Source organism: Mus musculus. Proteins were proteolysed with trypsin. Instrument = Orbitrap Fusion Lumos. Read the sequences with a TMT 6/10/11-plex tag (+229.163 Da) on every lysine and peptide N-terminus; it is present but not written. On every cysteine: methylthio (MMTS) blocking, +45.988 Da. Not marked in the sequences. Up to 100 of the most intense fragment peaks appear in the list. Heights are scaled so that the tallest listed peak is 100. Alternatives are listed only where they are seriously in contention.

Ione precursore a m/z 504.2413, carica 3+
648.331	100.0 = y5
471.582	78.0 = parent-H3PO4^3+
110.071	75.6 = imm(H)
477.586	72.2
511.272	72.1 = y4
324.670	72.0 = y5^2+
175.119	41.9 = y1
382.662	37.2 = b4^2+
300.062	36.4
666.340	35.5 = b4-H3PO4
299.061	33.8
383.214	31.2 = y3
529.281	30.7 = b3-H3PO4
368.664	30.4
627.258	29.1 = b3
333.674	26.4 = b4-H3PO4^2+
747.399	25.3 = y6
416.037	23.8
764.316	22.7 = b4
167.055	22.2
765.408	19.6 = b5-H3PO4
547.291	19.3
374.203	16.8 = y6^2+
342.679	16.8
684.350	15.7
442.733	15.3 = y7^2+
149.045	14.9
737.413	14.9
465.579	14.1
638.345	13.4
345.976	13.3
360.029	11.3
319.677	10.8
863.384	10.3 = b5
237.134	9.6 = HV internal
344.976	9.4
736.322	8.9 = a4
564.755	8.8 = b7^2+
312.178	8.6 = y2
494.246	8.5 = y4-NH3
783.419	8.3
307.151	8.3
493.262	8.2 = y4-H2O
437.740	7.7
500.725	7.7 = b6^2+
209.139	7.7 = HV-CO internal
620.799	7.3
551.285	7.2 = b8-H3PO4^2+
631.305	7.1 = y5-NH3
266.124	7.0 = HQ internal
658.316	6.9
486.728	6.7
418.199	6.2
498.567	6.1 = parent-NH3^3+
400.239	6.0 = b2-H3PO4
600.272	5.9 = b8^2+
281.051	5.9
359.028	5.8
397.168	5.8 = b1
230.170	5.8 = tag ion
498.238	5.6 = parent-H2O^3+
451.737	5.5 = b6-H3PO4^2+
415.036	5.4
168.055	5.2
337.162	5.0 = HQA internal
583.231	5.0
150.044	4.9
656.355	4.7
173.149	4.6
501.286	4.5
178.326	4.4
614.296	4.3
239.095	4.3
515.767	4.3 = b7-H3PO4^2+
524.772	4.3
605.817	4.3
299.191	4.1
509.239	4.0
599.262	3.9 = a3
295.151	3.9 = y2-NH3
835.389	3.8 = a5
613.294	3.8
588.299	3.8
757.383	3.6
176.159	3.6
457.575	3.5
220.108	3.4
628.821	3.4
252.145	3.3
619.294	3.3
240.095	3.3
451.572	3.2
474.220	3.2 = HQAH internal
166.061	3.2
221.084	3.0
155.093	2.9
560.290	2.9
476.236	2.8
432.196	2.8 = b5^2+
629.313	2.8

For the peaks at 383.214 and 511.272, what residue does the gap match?
Observed 128.058, residue mass 128.059, matched to glutamine (Q).

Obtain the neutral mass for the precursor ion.
The m/z less the proton mass (1.00728), all multiplied by 3, is 1509.702 Da.

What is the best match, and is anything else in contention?
S[Phospho]TEHVHQAHR (prob. 90%) / ST[Phospho]EHVHQAHR (prob. 5%)
Too few site-determining ions to place the modification firmly.

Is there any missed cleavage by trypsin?
There are none.

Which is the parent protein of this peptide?
Histidine-rich calcium-binding protein (Hrc, Q9WVE4), residues 354 to 363.